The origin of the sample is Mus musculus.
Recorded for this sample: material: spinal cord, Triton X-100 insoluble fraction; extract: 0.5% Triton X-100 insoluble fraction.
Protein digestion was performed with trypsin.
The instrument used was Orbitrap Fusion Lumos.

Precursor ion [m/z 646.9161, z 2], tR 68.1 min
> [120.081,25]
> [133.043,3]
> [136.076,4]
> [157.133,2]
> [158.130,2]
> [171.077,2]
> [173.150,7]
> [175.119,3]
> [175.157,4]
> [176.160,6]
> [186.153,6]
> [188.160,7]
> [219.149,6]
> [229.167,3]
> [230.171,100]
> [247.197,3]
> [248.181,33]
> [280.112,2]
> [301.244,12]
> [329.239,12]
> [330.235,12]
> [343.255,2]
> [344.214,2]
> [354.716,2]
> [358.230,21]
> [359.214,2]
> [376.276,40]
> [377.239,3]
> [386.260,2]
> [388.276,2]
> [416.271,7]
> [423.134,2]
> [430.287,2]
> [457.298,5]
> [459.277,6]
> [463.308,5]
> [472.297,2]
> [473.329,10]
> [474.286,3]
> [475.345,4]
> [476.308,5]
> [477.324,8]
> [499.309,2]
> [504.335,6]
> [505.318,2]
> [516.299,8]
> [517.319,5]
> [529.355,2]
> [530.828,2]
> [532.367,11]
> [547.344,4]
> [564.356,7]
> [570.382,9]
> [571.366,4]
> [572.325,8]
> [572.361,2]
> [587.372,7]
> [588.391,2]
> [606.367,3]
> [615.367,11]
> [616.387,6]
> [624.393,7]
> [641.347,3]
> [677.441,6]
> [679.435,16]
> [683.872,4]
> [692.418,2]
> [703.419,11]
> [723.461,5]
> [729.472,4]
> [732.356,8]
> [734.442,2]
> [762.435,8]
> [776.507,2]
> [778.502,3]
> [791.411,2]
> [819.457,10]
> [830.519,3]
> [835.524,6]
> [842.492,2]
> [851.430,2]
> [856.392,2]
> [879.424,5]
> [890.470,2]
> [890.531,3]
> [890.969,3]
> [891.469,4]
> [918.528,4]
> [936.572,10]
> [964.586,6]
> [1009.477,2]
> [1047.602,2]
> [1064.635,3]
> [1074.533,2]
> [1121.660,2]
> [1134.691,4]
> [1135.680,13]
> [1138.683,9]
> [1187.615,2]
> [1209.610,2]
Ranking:
1. (tmt)-VTSVSTLK(tmt) (confidence 0.95)
Backbone bonds with an ion: 6 of 7
From protein: Heat shock factor protein 1 (Hsf1, P38532)
Organism: Mus musculus
Ions assigned:
230.171: cleaved tag
376.276: y1
301.244: a1
329.239: b1
703.419: b5
616.387: b4
964.586: y7
677.441: y4
517.319: b3
474.286: y7-NH3++
588.391: a4
430.287: b2
776.507: y5
499.309: b3-H2O
Probably mixed in: (tmt)-QTGVFGVK(tmt) (2+, m/z 647.40): b2 459.277, y2 475.345, b3 516.299, y3 532.367, b4 615.367, y4 679.435, b5 762.435, y5 778.502, b6 819.457, y6 835.524, b7 918.528, y7 936.572